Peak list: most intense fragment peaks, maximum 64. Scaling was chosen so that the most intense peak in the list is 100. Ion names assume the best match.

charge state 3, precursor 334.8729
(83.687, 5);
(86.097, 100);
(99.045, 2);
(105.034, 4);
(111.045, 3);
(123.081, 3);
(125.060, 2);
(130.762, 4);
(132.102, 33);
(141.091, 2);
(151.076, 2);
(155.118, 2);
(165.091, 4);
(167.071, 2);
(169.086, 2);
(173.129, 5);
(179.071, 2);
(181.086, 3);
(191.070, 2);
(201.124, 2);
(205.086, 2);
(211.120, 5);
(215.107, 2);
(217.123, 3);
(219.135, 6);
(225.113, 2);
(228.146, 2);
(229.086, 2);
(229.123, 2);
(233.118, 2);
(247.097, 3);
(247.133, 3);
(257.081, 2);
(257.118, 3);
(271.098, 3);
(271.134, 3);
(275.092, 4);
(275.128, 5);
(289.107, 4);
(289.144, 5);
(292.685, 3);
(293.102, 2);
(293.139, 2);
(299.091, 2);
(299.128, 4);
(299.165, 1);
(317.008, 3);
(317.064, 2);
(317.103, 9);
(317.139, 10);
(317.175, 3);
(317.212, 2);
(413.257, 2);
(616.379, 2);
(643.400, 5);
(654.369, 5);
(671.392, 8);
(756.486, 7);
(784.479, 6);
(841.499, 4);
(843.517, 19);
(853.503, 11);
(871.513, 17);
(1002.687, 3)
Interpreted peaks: 132.10 -> y1 +L, 219.14 -> y2 +S, 228.15 -> b2 +AR, 292.69 -> b5++ +ISR, 671.39 -> b6 +S, 784.48 -> b7 +I, 871.51 -> b8 +S, 201.12 -> y2-H2O, 211.12 -> b2-NH3, 654.37 -> b6-NH3, 853.50 -> b8-H2O, 643.40 -> a6, 756.49 -> a7, 843.52 -> a8, 86.10 -> immonium L/I
Peptide call: ARISRSISL (very high)
Theoretical neutral mass: 1001.5982 Da
Precursor error: -1.3 ppm
Explained intensity: 61%
Backbone bonds with an ion: 5 of 8
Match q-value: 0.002
Source protein: WD repeat-containing protein 62 (WDR62, O43379)
Residues: 1221-1229
Precursor neutral mass: 1001.597 Da
Stretches of unproven order: A1-R2, I3-R5

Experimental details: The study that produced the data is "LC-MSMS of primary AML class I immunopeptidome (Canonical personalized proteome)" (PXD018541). Sample source (organism): Homo sapiens. The sample: material: leukemic blasts; clinical group: acute myeloid leukemia; extract: MHC class I peptides. Was there a digestion step? No, the peptides were measured without protease treatment. Which instrument? Q Exactive HF.